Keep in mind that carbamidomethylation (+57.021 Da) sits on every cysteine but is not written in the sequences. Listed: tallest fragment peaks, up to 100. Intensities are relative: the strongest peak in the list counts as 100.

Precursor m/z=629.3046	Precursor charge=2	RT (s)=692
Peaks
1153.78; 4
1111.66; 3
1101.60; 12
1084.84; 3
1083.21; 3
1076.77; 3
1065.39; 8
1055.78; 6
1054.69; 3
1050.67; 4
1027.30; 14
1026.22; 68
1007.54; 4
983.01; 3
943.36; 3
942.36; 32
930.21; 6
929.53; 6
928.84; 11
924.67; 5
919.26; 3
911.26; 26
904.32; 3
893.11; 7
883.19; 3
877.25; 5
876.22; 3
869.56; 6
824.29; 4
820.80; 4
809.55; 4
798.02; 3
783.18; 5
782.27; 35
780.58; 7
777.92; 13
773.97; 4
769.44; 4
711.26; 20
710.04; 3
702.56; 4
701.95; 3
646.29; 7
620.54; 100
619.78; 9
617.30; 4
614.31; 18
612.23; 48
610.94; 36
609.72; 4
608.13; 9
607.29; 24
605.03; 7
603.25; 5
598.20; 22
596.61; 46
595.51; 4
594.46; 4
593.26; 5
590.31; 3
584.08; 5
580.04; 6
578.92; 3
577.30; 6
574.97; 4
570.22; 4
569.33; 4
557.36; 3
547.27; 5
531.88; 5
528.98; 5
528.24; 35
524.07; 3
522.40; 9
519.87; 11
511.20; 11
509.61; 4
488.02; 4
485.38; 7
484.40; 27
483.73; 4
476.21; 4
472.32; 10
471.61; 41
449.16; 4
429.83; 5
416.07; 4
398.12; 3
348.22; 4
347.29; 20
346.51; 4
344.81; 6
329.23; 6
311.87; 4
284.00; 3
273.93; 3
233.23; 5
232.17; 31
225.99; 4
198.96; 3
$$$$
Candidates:
  TTICAVQHN[+0.9840]GR [very high, 99%]
PTMs: deamidation on N9
Chemical formula: C50H84N18O18S
Precursor mass error: +1.2 ppm
Share of listed intensity explained: 51%
Backbone bonds with an ion: 8 of 10
Neutral mass: 1256.595 Da
Stretches of unproven order: G10-R11
Peak annotations: y2 (232.17), y3 (347.29), y4 (484.40), y5 (612.23), y6 (711.26), y7 (782.27), y8 (942.36), y8++ (471.61), y9++ (528.24), b4 (476.21), b5 (547.27), b6 (646.29), b8 (911.26), b9 (1026.22), b10-H2O (1065.39), precursor-H2O++ (620.54), y4 iso1 (485.38), y7 iso1 (783.18), y8 iso1 (943.36), b9 iso1 (1027.30)

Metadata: Derived from Trichococcus patagoniensis. The sample: strain: DSM 18806T; material: cells; treatment: growth at 30 °C; extract: French press lysate, in-gel tryptic digest; fraction: gel slice d. Digestion was done with trypsin. Instrument = LTQ Orbitrap; fragmentation = CID. Fragment m/z values are accurate only to about 0.5.